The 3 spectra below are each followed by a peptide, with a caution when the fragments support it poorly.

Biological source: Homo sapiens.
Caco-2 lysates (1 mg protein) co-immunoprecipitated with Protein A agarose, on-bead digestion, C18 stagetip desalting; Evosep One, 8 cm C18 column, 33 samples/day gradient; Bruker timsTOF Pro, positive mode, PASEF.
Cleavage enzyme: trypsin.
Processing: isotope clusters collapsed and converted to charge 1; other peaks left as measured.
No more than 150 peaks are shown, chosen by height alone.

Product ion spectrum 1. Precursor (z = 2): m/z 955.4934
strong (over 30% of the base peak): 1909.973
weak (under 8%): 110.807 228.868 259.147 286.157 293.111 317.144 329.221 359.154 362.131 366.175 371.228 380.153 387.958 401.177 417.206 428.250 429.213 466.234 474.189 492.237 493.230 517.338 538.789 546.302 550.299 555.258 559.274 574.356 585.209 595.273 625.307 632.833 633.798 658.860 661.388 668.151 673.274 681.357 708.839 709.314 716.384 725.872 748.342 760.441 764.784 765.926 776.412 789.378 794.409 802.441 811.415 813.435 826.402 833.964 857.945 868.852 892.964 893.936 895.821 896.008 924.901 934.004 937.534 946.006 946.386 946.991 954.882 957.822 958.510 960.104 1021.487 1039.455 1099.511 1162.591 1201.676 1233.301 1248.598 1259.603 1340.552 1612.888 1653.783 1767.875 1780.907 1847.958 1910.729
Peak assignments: 293.111 is b2; 362.131 is b3-H2O; 371.228 is y3-H2O; 493.230 is b4; 517.338 is y4; 559.274 is b10-NH3++; 574.356 is y5; 625.307 is b11++; 658.860 is y12++; 661.388 is y6; 709.314 is b6; 765.926 is y14++; 776.412 is y7; 946.991 is p-NH3++; 1021.487 is b9; 1201.676 is y11; 1909.973 is p
Shortlist: {"YESLTDPSKLDSGKELK": 0.60}
Measured neutral mass: 1908.972 Da

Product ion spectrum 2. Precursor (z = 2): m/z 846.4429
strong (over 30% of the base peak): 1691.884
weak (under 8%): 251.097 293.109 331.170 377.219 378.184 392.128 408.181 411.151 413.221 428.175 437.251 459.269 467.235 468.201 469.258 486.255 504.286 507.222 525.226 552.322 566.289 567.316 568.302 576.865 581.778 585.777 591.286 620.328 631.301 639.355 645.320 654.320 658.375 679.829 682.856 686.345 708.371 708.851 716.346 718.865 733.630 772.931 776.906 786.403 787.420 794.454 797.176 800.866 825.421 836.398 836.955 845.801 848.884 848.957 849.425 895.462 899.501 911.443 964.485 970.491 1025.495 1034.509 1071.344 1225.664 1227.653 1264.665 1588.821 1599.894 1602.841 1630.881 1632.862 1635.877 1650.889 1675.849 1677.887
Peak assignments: 566.289 is b5; 658.375 is y5; 787.420 is y6; 1034.509 is b9; 1225.664 is y10; 1691.884 is p
Shortlist: {"SHLEVPLEENVNRR": 0.60}
Measured neutral mass: 1690.871 Da

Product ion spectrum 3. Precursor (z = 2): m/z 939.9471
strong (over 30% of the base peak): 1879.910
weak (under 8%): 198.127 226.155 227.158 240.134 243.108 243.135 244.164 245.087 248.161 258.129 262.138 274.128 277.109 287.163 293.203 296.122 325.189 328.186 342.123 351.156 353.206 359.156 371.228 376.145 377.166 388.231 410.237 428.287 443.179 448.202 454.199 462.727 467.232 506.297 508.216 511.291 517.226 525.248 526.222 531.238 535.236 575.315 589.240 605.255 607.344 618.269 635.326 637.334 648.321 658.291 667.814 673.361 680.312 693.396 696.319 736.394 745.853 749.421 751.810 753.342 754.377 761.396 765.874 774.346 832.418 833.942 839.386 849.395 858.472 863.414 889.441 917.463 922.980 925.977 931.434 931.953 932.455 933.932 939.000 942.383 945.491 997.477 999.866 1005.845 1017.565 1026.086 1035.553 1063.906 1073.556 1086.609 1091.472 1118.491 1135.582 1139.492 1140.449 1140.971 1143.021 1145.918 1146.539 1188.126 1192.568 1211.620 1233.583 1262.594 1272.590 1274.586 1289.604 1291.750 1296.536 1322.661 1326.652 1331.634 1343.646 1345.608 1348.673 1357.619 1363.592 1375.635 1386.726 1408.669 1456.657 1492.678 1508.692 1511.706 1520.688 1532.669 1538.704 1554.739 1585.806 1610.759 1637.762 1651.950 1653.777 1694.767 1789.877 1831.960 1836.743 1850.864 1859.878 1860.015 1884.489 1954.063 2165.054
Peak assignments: 262.138 is y2; 359.156 is y3-H2O; 377.166 is y3; 448.202 is y4; 517.226 is y5-H2O; 531.238 is b4; 535.236 is y5; 618.269 is b5; 648.321 is y6; 745.853 is y13-H2O++; 761.396 is y7; 839.386 is y14-NH3++; 931.434 is p-NH3++; 1017.565 is y9; 1118.491 is b9; 1326.652 is b11-H2O; 1331.634 is y12-NH3; 1348.673 is y12; 1508.692 is y13; 1694.767 is y14; 1789.877 is y15-H2O
Shortlist: {"ALWC[+57.0215]SEDKQILSADDK": 0.60}
Measured neutral mass: 1877.880 Da